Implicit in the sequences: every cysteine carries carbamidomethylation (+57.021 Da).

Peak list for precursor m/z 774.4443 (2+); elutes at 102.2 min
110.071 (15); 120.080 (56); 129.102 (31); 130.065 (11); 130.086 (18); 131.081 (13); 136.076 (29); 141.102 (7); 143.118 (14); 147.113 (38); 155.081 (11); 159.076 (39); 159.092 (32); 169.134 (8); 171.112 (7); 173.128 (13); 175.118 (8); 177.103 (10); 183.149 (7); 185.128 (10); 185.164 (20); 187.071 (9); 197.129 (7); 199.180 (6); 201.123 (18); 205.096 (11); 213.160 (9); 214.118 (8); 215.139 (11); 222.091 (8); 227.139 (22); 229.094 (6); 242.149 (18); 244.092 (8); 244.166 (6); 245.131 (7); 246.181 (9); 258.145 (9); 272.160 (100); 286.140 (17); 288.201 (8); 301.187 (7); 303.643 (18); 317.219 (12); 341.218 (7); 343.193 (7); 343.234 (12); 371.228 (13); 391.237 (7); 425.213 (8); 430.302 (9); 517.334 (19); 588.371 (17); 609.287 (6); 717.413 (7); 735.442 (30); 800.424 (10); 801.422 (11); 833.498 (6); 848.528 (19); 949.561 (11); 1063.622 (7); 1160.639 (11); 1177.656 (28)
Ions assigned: 147.113 -> y1+ +K; 246.181 -> y2+ +V; 317.219 -> y3+ +A; 430.302 -> y4+ +L; 517.334 -> y5+ +S; 588.371 -> y6+ +A; 735.442 -> y7+ +F; 848.528 -> y8+ +I; 1063.622 -> y10+ +NT; 1177.656 -> y11+ +N; 159.076 -> b2+ +SA; 272.160 -> b3+ +L; 371.228 -> b4+ +V; 129.102 -> y1-H2O+; 130.086 -> y1-NH3+; 1160.639 -> y11-NH3+; 131.081 -> a2+; 244.166 -> a3+; 343.234 -> a4+; 143.118 -> AV-CO internal; 171.112 -> AV internal; 173.128 -> SL-CO internal; 185.128 -> AL internal; 185.164 -> LV-CO internal; 197.129 -> TI-H2O internal; 201.123 -> SL internal; 213.160 -> LV internal; 214.118 -> VN internal; 215.139 -> TI internal; 229.094 -> NN internal; 120.080 -> imm. F
Suggested sequence: SALVNNTIFASLAVK - high
Modifications: none
Chemical formula: C70H118N18O21
Bond coverage: 12 of 14
Precursor neutral mass: 1546.874 Da
Order not fixed by the main ion series: S1-A2, N6-T7

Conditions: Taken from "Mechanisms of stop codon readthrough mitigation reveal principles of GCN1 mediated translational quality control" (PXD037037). Species in the dataset: Caenorhabditis elegans and Homo sapiens. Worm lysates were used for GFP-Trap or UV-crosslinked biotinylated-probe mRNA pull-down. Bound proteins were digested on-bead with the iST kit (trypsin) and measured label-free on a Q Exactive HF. Cleaved with trypsin. The peptide ions were fragmented by HCD; the mass spectrometer was Q Exactive HF.